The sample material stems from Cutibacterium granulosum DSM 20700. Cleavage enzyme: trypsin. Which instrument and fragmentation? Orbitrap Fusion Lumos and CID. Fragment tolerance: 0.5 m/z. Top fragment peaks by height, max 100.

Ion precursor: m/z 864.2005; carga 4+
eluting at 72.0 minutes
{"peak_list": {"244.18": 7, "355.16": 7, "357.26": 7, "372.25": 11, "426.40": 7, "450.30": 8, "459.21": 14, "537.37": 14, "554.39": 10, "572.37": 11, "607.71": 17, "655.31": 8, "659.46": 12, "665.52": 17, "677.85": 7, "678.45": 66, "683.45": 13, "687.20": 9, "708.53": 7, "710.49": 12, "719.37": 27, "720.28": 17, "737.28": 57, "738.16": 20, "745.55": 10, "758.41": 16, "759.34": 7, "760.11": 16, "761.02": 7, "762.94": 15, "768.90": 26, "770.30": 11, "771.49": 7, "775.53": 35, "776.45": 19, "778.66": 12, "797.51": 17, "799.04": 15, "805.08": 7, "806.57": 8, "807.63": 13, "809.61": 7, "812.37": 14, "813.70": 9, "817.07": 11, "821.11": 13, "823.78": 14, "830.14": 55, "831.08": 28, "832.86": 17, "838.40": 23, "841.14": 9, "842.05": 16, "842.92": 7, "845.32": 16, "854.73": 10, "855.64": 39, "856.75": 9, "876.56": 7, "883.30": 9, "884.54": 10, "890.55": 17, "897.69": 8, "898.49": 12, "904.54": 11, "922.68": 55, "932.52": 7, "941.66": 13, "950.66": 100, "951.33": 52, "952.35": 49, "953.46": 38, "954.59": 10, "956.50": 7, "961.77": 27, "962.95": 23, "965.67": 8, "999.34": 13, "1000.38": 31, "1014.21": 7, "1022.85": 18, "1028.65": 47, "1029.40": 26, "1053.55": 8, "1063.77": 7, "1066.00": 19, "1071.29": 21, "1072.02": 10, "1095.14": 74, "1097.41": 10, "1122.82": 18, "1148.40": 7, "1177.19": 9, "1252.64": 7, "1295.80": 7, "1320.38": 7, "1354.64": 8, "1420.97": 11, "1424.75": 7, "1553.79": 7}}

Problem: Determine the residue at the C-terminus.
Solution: Lysine, K.

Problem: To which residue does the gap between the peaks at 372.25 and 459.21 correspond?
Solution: That is a gap of 86.96, so it matches serine (S) (residue mass 87.03).

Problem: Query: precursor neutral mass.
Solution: Subtract 1.00728 from the m/z and multiply the result by 4: 3452.773 Da.

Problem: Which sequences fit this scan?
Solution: TAAQSLTDAVHDGSTVGIAWGTTLDAVAHHIIPK 0.99

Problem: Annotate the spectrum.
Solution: b4-NH3 = 355.16, y3 = 357.26, b4 = 372.25, b5 = 459.21, b6-H2O = 554.39, b6 = 572.37, b7-H2O = 655.31, b14²⁺ = 677.85, y13²⁺ = 708.53, y14²⁺ = 737.28, b8-H2O = 770.30, y7-H2O or b17-H2O²⁺ = 797.51, b17²⁺ = 806.57, y15²⁺ = 830.14, b19²⁺ = 898.49, y18²⁺ = 950.66, y28³⁺ = 961.77, y19²⁺ = 1000.38, y30³⁺ = 1028.65, y22²⁺ = 1122.82, b27²⁺ = 1320.38, b14 = 1354.64

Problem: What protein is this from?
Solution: Transcriptional regulator (L860_06855, A0A9X5R133), residues 96 to 129 (other genes whose proteins hold it: 1).

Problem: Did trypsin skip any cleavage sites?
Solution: It has none.